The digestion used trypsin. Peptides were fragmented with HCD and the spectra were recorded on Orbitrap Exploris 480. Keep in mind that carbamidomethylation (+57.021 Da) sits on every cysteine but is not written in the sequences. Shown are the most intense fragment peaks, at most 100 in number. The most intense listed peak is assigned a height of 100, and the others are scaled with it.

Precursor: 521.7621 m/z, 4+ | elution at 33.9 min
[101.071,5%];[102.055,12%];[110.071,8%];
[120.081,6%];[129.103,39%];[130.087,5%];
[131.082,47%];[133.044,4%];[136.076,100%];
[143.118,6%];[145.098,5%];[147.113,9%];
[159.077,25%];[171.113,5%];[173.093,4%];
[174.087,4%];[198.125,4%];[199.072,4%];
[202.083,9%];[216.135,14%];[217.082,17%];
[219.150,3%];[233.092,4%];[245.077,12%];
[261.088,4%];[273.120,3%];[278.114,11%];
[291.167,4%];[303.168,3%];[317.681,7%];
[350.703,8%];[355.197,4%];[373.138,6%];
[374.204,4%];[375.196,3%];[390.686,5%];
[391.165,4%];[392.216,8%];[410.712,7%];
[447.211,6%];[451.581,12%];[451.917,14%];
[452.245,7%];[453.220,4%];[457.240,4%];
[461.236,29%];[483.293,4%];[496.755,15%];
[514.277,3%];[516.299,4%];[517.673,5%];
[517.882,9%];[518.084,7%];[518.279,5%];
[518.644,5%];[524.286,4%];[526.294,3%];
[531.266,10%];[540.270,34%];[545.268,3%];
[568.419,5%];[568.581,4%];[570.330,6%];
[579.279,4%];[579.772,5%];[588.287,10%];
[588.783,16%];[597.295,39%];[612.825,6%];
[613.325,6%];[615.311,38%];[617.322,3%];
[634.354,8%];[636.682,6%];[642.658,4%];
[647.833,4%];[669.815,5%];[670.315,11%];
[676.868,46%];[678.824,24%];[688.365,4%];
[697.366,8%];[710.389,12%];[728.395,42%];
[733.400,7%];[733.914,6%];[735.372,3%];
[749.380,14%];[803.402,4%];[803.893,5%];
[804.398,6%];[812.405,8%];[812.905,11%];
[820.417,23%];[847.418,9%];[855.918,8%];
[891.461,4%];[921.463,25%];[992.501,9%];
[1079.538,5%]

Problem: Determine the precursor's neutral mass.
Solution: Evaluating 4 × (m/z − 1.00728) gives 2083.019 Da.

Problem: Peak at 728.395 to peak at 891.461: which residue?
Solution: With a residue mass of 163.063, tyrosine (Y) matches the gap of 163.066.

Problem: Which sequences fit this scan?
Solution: SASKSPGIYNSATADNKTGSK
Probability correct: 0.99
Other possibilities: none found

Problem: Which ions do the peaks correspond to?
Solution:
ion	m/z
y1-H2O	129.103
y1-NH3	130.087
a2	131.082
Imm-Y	136.076
internal GI-CO	143.118
internal AT-CO	145.098
y1	147.113
b2	159.077
internal GI	171.113
internal AT	173.093
internal NS-CO	174.087
internal NS	202.083
y2-H2O	216.135
internal NSA	273.120
internal YN	278.114
y3	291.167
internal SKS	303.168
y6^2+	317.681
internal SPGI	355.197
b4	374.204
y7^2+	375.196
y4	392.216
y8^2+	410.712
b5	461.236
y10^2+	496.755
y11-H2O^2+	531.266
y11^2+	540.270
y12-H2O^2+	588.287
y12-NH3^2+	588.783
y12^2+	597.295
b7	615.311
y6-NH3	617.322
y6	634.354
y19^3+	642.658
y13-H2O^2+	669.815
y13-NH3^2+	670.315
y13^2+	678.824
b8-H2O	710.389
b8	728.395
y14^2+	735.372
y7	749.380
y16-NH3^2+	803.893
y16-NH3^2+ M+1	804.398
y16^2+	812.405
y16^2+ M+1	812.905
y8	820.417
y17^2+	855.918
b9	891.461
y9	921.463
y10	992.501
y11	1079.538

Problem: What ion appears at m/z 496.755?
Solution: Assignment for m/z 496.755: y10^2+, i.e. the last 10 residues (ATADNKTGSK), charge 2+.

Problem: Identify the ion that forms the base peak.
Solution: The peak at m/z 136.076 belongs to Imm-Y, i.e. the immonium ion of tyrosine.

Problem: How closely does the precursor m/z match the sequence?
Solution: From the calculated m/z, 521.7618, an error of +0.5 ppm follows.

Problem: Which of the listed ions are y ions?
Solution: y1, y3, y4, y6, y7, y8, y9, y10, y11, y12, y13, y14, y16, y17 and y19.